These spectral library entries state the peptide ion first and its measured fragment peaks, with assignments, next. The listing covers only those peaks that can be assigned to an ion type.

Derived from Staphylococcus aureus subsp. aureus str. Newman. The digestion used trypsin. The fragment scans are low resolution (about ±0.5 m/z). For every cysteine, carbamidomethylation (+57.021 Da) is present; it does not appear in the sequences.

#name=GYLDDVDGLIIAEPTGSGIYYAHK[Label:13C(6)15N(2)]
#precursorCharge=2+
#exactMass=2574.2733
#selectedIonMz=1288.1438
m/z|интенсивность|отнесение
526.48|4|y4
689.49|4|y5
930.52|9|b9-H2O
948.64|7|b9
957.27|6|y18(2+)
1003.84|5|y9
1006.64|6|y19(2+)
1043.53|8|b10-H2O
1061.65|13|b10
1064.25|4|y20(2+)
1146.72|6|a11
1156.82|7|b11-H2O
1174.64|9|b11
1183.69|9|y11-H2O
1201.73|100|y11
1202.76|41|y11 iso1
1312.73|12|y12-H2O
1313.85|10|y12-H2O iso1
1330.80|19|y12
1331.84|14|y12 iso1
1374.92|8|b13
1401.82|56|y13
1402.81|44|y13 iso1
1496.97|4|y14-H2O
1515.01|75|y14
1516.04|40|y14 iso1
1610.05|3|y15-H2O
1628.14|30|y15
1628.95|17|y15 iso1
1798.10|23|y17
1799.19|13|y17 iso1
Confidence: very high, 99%

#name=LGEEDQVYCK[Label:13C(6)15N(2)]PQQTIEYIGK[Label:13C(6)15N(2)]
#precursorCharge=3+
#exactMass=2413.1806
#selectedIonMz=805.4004
m/z|интенсивность|отнесение
526.34|8|b5-H2O
544.26|15|b5
592.83|12|y10(2+)
654.35|17|b6-H2O
661.16|13|y11(2+)
771.27|31|b7
822.55|100|y13(2+)
872.09|60|y14(2+)
936.14|47|y15(2+)
993.68|82|y16(2+)
1058.21|54|y17(2+)
1121.77|13|b19-H2O(2+)
1122.84|24|y18(2+)
1151.18|43|y19(2+)
1184.74|10|y10
Confidence: very high, 99%

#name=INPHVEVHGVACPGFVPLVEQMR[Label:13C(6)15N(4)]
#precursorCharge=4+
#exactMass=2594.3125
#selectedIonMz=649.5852
m/z|интенсивность|отнесение
441.89|50|y7(2+)
539.05|19|b15(3+)
572.16|22|b16(3+)
573.46|9|y4
657.62|5|b12(2+)
672.45|12|y5
725.54|5|b14-H2O(2+)
734.60|26|b14(2+)
760.77|8|b21(3+)
808.18|90|b15(2+)
857.70|100|b16(2+)
882.62|44|y7
883.61|7|y7 iso1
962.65|2|b18(2+)
Confidence: very high, 99%